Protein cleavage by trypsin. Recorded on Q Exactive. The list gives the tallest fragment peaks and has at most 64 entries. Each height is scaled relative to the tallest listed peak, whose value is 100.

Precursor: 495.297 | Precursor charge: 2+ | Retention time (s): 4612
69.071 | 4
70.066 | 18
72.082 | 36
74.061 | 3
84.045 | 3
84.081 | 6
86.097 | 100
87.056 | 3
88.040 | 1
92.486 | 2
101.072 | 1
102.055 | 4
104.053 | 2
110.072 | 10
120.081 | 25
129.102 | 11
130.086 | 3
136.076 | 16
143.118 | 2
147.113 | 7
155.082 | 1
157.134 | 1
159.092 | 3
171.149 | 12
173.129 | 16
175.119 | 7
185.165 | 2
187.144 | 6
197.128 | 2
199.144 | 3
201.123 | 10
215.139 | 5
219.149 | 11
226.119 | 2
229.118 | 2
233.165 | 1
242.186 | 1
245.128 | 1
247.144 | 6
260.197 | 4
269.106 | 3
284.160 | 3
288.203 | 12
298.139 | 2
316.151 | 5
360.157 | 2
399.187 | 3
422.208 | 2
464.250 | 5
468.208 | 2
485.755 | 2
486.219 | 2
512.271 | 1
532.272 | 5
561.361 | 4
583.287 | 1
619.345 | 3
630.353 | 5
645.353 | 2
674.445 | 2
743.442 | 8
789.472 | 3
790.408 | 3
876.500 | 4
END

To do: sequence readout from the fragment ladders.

Since the precursor at m/z 495.297 has charge 2+, its neutral mass is 988.579 Da.

y series (read from the C-terminus; start 19.018, water plus a proton):
y1 147.113: +128.095 = K
y2 260.197: +113.084 = L/I
y ion 561.361: +301.164 = unidentified residues
y ion 674.445: +113.084 = L/I
y ion 789.472: +115.027 = D
y ion 876.500: +87.028 = S
Interval from the last y ion to the full peptide (MH+): 113.09 = L/I

From the N-terminus, the b series, with one proton (1.007) as its origin:
b2 201.123: +200.116 = a gap that could be L/I + S, or T + V
b3 316.151: +115.028 = D

The steps fix LSDL[301.164 Da]LK, where a mass stands for residues that they leave open. Mass does not tell L from I, so L stands for either.

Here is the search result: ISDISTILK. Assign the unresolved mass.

301.164: STI, 301.164 by calculation
Peptide mass: 988.580 Da (calculated).

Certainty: secure, 99%
Fragment matches: 74.061: immonium T, 84.081: immonium K-NH3, 86.097: immonium L/I, 88.040: immonium D, 129.102: y1-H2O, 130.086: y1-NH3, 147.113: y1, 173.129: a2, 201.123: b2, 242.186: y2-H2O, 260.197: y2, 298.139: b3-H2O, 316.151: b3, 561.361: y5, 674.445: y6, 789.472: y7, 876.500: y8